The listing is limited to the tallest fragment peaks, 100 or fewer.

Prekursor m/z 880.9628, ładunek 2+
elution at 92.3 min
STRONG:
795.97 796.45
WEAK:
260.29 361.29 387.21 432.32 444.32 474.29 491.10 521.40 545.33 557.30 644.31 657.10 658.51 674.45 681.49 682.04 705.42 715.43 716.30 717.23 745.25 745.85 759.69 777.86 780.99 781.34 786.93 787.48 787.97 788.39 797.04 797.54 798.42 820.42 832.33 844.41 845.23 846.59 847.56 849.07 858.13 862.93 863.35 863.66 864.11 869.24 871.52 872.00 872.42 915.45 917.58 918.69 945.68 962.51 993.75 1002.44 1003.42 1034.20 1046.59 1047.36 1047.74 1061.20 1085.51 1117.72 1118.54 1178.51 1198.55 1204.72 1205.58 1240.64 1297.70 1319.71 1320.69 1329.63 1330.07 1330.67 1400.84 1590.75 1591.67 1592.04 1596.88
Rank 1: AVPSSDSAEASTLLATIK
Chance of being right: 99%
Lower-ranked matches: none
Elemental formula: C75H129N19O29; Theoretical neutral mass: 1759.9204 Da; Precursor error: -5.3 ppm; Intensity explained: 53%; From protein: peptidylprolyl isomerase (AB1Y20_021047, A0AB34JJ14); Protein positions: 124-141; Species: Prymnesium parvum; Residues whose order the peaks leave open: A1-V2, P3-S5, T12-L13, T16-K18
Fragment assignments:
- y3, 361.29
- y4, 432.32
- y5, 545.33
- b8, 715.43
- b8 isotope, 716.30
- y7, 759.69
- y16-H2O(2+), 786.93
- y16(2+), 795.97
- b9, 844.41
- b9 isotope, 845.23
- y8, 846.59
- y8 isotope, 847.56
- prec-H2O(2+), 872.00
- b10, 915.45
- y9, 917.58
- y9 isotope, 918.69
- b11, 1002.44
- b11 isotope, 1003.42
- y10, 1046.59
- y11, 1117.72
- y12, 1204.72
- y12 isotope, 1205.58
- y13, 1319.71
- y13 isotope, 1320.69
- b14, 1329.63
- b15, 1400.84
- y16, 1590.75
- y16 isotope, 1591.67

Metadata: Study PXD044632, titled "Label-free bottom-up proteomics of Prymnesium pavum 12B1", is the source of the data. Derived from Prymnesium parvum. Conditions of this sample: strain: 12B1; material: lyophilized cell pellet; extract: tryptic peptides (urea/SDS lysate). The peptides result from digestion with trypsin. Instrument = Orbitrap Fusion; fragmentation = CID. Fragments were measured at unit resolution, so match them within 0.5 m/z.